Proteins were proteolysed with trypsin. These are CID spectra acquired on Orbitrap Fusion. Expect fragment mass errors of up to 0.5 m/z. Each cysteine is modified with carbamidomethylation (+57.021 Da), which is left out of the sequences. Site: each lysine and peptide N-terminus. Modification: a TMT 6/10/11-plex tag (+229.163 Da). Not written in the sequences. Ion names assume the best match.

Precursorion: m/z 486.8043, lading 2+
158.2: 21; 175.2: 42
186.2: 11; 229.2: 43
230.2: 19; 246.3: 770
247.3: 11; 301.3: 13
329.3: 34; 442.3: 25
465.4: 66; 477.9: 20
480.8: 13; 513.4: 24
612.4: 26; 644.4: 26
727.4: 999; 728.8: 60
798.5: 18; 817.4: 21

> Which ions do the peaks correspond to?
y1 at 175.2; y2 at 246.3; y6 at 644.4; b1 at 329.3; b3 at 513.4; b4 at 612.4; b5 at 727.4; b6 at 798.5; y1-NH3 at 158.2; y2-NH3 at 229.2; a1 at 301.3

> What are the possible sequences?
VIAVDAR (high, 98%)

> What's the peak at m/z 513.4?
Assignment for m/z 513.4: b3, i.e. the first 3 residues (VIA), charge 1+.